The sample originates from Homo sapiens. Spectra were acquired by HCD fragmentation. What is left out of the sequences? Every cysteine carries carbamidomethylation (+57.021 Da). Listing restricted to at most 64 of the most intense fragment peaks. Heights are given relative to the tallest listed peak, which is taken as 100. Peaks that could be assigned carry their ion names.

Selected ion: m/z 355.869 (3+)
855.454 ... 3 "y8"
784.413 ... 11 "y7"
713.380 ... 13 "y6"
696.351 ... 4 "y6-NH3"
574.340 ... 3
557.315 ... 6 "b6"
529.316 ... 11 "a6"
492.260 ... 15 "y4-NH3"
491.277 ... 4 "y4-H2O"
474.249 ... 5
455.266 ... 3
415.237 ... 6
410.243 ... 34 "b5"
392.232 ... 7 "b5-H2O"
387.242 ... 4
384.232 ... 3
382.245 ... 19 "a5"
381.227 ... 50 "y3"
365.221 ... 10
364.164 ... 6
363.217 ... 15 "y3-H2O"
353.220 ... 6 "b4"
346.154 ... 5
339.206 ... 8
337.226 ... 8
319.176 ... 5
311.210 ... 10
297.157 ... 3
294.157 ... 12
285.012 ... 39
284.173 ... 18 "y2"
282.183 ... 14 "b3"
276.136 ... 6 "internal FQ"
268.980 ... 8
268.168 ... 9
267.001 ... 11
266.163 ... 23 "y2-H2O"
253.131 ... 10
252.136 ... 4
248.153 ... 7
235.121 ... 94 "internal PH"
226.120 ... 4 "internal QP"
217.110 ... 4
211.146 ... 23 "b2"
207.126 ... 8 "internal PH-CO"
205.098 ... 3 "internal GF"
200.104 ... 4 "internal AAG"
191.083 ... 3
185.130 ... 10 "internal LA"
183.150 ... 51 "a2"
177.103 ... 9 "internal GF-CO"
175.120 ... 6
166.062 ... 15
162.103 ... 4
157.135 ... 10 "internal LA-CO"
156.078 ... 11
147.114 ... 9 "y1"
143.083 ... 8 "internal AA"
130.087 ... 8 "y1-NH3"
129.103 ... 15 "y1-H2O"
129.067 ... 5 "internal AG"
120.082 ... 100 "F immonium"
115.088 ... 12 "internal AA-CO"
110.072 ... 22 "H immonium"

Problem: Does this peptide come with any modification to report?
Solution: No, none.

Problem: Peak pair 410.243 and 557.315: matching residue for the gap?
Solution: Delta = 147.072; match: phenylalanine (F) (residue mass 147.068).

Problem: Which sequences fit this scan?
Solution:
1. PLAAGFQPHK [confident, 99%]

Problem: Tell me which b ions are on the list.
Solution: b2, b3, b4, b5 and b6.

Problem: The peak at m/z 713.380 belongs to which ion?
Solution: The m/z 713.380 peak is y6, meaning the last 6 residues (GFQPHK), charge 1+.

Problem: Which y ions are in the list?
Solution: y1, y2, y3, y6, y7 and y8.

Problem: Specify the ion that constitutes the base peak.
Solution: For m/z 120.082, the assignment is F immonium: the immonium ion of phenylalanine.